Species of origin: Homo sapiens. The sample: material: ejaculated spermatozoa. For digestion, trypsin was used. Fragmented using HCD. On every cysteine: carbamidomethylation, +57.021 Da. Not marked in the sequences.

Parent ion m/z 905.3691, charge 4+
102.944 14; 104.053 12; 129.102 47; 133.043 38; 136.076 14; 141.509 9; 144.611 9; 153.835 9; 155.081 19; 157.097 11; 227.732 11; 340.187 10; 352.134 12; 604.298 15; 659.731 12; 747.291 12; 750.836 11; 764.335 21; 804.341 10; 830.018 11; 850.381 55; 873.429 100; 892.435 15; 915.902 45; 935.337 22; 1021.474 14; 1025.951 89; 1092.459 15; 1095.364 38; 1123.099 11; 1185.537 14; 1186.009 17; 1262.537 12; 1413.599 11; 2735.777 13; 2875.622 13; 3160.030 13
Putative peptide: GKDTCEEDCPGSTMGYMAQSTQYEKCGGGQSAK
Estimated probability: 90%
Runners-up: n/a
Mods: only the fixed ones | Elemental formula: C143H224N42O58S5 | Monoisotopic mass: 3617.4473 Da | Bond coverage: 10 of 32 | Species: Homo sapiens | Neutral mass: 3617.447 Da | Residues the ladder does not order: G1-D8, P10-M14, G15-Y16, A18-Q19, S20-Y23, G27-K33
Fragment matches:
mz,ion
104.053,imm. M
129.102,y1-H2O
133.043,imm. C(cam)
136.076,imm. Y
155.081,internal PG
604.298,y7
659.731,b12-H2O++
747.291,y8-NH3
750.836,y14++
764.335,y8
850.381,y16++
892.435,y9
915.902,y17++
935.337,b8
1021.474,y10
1025.951,y19++
1095.364,b9
1262.537,y24++